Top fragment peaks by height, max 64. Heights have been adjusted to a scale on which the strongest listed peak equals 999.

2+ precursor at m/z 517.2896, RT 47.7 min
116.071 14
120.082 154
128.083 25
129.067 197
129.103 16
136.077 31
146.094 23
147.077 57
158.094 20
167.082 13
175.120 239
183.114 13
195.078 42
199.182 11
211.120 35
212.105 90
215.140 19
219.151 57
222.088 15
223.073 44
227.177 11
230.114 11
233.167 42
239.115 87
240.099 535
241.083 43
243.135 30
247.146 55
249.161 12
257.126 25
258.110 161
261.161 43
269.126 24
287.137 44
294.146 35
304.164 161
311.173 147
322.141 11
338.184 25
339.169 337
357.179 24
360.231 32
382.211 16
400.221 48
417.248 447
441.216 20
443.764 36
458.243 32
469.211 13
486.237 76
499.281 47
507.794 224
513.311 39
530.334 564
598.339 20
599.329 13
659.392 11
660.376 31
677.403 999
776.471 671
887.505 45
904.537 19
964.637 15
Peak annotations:
175.12 y1 +R
304.16 y2 +E
417.25 y3 +L
530.33 y4 +L
677.40 y5 +F
776.47 y6 +V
904.54 y7 +Q
258.11 b2 +Q[Deamidated]Q
357.18 b3 +V
158.09 y1-NH3
287.14 y2-NH3
400.22 y3-NH3
513.31 y4-NH3
659.39 y5-H2O
660.38 y5-NH3
887.51 y7-NH3
443.76 y7-H2O²⁺
240.10 b2-H2O
241.08 b2-NH3
339.17 b3-H2O
486.24 b4-H2O
230.11 a2
199.18 LL-CO internal
215.14 LE-CO internal
219.15 VF-CO internal
227.18 LL internal
233.17 FL-CO internal
243.14 LE internal
247.15 VF internal
261.16 FL internal
360.23 VFL internal
120.08 immonium F
Candidate peptides:
1) Q[Deamidated]QVFLLER, high, 95%
Elemental formula: C47H76N12O14; Theoretical neutral mass: 1032.5604 Da; Precursor mass error: +4.1 ppm; Explained intensity: 78%; Bond coverage: 7 of 7; Protein's organism: Homo sapiens; Observed mass: 1032.565 Da

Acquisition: Origin (species): Homo sapiens. The proteins underwent trypsin digestion. Fragmentation used: HCD.